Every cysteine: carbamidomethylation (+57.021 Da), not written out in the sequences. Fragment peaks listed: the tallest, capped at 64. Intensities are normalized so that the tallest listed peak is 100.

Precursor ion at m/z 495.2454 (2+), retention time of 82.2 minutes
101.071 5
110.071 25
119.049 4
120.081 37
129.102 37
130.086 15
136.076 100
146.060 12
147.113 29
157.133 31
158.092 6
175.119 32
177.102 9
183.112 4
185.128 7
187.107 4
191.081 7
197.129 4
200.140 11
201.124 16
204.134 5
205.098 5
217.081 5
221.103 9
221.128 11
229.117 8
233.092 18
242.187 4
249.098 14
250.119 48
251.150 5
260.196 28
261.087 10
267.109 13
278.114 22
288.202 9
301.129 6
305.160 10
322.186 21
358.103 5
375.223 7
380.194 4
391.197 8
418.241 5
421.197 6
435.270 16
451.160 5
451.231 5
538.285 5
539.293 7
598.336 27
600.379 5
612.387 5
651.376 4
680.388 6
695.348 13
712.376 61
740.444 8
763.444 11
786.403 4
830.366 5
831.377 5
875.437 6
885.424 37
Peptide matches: {"NYNYLFR": "very strong, 99%"}
Elemental formula: C47H64N12O12 | Precursor error: -0.4 ppm | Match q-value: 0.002 | From protein: Peroxisomal 2,4-dienoyl-CoA reductase [(3E)-enoyl-CoA-producing] (DPMN_023624, A0A9D4LMM0) | Protein positions: 13-19 | Measured neutral mass: 988.476 Da | Termini: one end was not made by the enzyme
Fragment annotation: 120.08 (imm(F)); 136.08 (imm(Y)); 158.09 (y1-NH3+); 175.12 (y1+); 250.12 (a2+); 261.09 (b2-NH3+); 278.11 (b2+); 305.16 (y2-NH3+); 322.19 (y2+); 391.20 (int. NYL); 418.24 (y3-NH3+); 435.27 (y3+); 598.34 (y4+); 695.35 (y5-NH3+); 712.38 (y5+); 875.44 (y6+)

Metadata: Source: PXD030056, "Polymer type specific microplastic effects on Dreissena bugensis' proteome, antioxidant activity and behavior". The sample was prepared from Dreissena rostriformis bugensis. The sample: material: digestive gland. Proteins were proteolysed with trypsin. Instrument = Q Exactive HF-X.